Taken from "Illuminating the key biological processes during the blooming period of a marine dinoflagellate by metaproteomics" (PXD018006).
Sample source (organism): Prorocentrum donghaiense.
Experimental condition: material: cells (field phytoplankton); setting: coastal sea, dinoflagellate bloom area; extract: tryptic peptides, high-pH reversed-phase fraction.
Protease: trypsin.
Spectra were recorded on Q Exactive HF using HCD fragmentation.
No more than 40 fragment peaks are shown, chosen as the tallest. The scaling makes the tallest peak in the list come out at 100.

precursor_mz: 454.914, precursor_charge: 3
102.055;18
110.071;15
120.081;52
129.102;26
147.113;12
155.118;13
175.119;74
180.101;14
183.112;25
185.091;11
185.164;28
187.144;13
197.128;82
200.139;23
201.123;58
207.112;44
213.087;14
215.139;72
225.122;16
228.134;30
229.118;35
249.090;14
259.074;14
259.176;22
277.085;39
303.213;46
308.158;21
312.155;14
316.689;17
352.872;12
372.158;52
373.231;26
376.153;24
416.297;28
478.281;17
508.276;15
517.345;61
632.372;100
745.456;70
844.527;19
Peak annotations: 102.055: a1; 175.119: y1; 200.139: y3-NH3 2+; 201.123: int(EV-CO); 215.139: a2; 225.122: b2-H2O; 229.118: int(EV); 249.090: int(M(ox)E-CO); 259.074: int(M(ox)E-H2O); 259.176: y4 2+; 277.085: int(M(ox)E); 303.213: y2; 316.689: y5 2+; 372.158: b3-H2O; 373.231: y6 2+; 376.153: int(M(ox)EV); 416.297: y3; 478.281: y8-H2O 2+; 517.345: y4; 632.372: y5; 745.456: y6; 844.527: y7
Leading candidate: ELM(ox)EVIDTLKR
Estimated confidence: 99%
Modifications: oxidation on M3
Calculated monoisotopic mass: 1361.7225 Da
Observed mass: 1361.720 Da
Order not fixed by the main ion series: E1-E4